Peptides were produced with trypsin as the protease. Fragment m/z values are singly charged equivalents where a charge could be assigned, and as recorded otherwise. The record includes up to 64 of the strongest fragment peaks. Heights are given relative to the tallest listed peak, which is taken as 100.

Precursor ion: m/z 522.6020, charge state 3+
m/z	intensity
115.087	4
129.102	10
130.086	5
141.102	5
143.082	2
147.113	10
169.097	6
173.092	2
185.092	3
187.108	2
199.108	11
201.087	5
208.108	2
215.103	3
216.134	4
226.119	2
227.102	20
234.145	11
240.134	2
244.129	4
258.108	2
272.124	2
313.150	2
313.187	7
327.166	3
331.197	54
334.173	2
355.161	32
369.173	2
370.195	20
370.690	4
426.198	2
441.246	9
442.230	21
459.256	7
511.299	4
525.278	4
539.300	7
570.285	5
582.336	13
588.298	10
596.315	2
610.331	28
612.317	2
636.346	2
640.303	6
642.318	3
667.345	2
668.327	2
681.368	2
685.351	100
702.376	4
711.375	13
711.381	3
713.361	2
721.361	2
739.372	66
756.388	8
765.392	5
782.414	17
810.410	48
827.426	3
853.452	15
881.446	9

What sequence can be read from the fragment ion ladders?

The precursor at m/z 522.6020, charge 3+, has a neutral mass of 1564.784 Da.

Take water plus a proton (19.018) as the start and read the y series from the C-terminus:
y1 147.113: +128.095 = K
y2 234.145: +87.032 = S
y3 331.197: +97.052 = P
y4 459.256: +128.059 = Q
y5 588.298: +129.042 = E
y6 685.351: +97.053 = P
y7 756.388: +71.037 = A
y8 827.426: +71.038 = A
Gap between the last y ion and the whole peptide (MH+): 738.37 = an unread stretch

b ions read from the N-terminal end; the starting point is a proton (1.007):
b2 215.103: +214.096 = possibly D + V
b ion 610.331: +395.228 = an unread stretch
b ion 739.372: +129.041 = E
b ion 810.410: +71.038 = A
b ion 881.446: +71.036 = A

Reading, N- to C-terminus: [214.096][395.228]EAAPEQPSK (unresolved stretches are given as masses).

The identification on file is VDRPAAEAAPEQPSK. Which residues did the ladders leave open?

- VD: calculated 214.095, observed 214.096
- RPAA: calculated 395.228, observed 395.228
The peptide's calculated mass is 1564.785 Da.

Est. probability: 99%
Peak annotations: int(AA-28) at 115.087, y1-18 at 129.102, y1-17 at 130.086, int(PA-28) at 141.102, int(AA) at 143.082, y1 at 147.113, int(PA) at 169.097, int(AE-28) at 173.092, int(PS) at 185.092, a2 at 187.108, int(PE-28) at 199.108, int(AE) at 201.087, b2 at 215.103, y2-18 at 216.134, b4-17^2+ at 226.119, int(PE) at 227.102, y2 at 234.145, int(PAA) at 240.134, int(EQ) at 258.108, int(AAE) at 272.124, int(QPS) at 313.150, y3-18 at 313.187, y3 at 331.197, y6-18^2+ at 334.173, int(PEQ) at 355.161, int(APEQ) at 426.198, y4-18 at 441.246, y4-17 at 442.230, y4 at 459.256, y5-18 at 570.285, a6 at 582.336, y5 at 588.298, b6 at 610.331, y6-18 at 667.345, y6-17 at 668.327, y6 at 685.351, a7 at 711.381, b7-18 at 721.361, b7 at 739.372, y7 at 756.388, a8 at 782.414, b8 at 810.410, y8 at 827.426, a9 at 853.452, b9 at 881.446